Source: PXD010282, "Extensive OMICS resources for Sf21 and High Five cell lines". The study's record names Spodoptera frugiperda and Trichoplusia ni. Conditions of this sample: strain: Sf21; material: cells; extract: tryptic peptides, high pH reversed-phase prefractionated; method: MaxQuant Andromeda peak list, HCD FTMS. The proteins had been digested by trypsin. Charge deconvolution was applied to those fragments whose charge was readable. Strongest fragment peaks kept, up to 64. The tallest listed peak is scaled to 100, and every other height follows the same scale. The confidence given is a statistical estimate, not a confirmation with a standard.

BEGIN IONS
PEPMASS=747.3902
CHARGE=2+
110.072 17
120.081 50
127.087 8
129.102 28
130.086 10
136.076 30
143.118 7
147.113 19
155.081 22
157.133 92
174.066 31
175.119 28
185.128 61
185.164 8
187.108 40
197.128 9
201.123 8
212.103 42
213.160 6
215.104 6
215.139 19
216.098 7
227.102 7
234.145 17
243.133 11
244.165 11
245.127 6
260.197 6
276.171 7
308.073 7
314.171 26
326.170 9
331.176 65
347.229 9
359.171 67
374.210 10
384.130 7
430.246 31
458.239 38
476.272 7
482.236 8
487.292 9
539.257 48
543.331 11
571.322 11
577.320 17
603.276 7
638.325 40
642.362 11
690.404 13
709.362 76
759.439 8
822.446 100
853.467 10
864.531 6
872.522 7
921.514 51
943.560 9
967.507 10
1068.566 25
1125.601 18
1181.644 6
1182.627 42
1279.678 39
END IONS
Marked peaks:
- y1, 175.119
- y4, 482.236
- y5, 539.257
- y6, 638.325
- y7, 709.362
- y8, 822.446
- y9, 921.514
- y11, 1125.601
- y12, 1182.627
- y13, 1279.678
- b2, 215.104
- y2-NH3, 245.127
- a2, 187.108
- PG-CO internal, 127.087
- PG internal, 155.081
- LA-CO internal, 157.133
- LA internal, 185.128
- VL-CO internal, 185.164
- VP internal, 197.128
- PGG internal, 212.103
- VL internal, 213.160
- PGGF internal, 359.171
- PGGFV internal, 458.239
- PGGFVL internal, 571.322
- immonium F, 120.081
- immonium Y, 136.076
Sequence: DVPGGFVLAVGGYSR, near certain, 99%
Mods: none
Chemical formula: C68H104N18O20
Calculated monoisotopic mass: 1492.7674 Da
Backbone bonds with an ion: 10 of 14
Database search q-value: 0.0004
From protein: DnaJ homolog subfamily C member 13 isoform X1 (LOC118265857, A0A9R0DP39)
Measured neutral mass: 1492.766 Da